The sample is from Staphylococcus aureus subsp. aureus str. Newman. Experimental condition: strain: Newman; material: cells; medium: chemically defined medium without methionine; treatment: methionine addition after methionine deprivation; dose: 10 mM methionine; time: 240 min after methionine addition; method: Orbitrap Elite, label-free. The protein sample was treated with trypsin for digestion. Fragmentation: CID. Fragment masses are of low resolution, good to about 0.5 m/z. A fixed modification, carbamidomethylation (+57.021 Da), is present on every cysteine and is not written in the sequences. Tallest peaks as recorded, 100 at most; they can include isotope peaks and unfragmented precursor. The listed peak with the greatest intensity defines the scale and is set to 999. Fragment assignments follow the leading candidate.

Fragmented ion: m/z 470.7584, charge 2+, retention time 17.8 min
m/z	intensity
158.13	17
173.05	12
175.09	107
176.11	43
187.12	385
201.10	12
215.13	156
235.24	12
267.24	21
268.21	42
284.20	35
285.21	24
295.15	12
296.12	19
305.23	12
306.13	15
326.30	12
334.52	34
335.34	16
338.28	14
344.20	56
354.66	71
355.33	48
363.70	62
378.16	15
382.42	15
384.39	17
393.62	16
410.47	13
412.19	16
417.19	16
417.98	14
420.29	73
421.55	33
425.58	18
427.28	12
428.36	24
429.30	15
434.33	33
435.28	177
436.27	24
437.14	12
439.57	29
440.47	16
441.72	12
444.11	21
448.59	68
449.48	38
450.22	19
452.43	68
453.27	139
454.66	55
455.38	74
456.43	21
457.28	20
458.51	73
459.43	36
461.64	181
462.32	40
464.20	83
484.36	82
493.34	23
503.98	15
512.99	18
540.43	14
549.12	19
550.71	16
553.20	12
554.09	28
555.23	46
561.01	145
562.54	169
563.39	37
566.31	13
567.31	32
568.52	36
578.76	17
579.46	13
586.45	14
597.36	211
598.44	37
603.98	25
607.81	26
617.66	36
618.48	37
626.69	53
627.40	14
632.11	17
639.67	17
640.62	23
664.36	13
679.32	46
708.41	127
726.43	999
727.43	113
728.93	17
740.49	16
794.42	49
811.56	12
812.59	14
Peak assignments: 284.20 y2, 484.36 y4, 597.36 y5, 726.43 y6, 420.29 y7 2+, 215.13 b2, 344.20 b3, 794.42 b7, 267.24 y2-NH3, 708.41 y6-H2O, 187.12 a2, 461.64 precursor-H2O 2+, 598.44 y5 M+1, 727.43 y6 M+1
Interpretation: TIEIEAHK 99%
Theoretical neutral mass: 939.5025 Da | Matched intensity: 47% | Cleavages seen: 6 of 7 | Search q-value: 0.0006 | Protein: Riboflavin synthase (ribB, A0A0H3KH68) | Protein's organism: Staphylococcus aureus | Neutral mass: 939.502 Da | Residues whose order the peaks leave open: E5-A6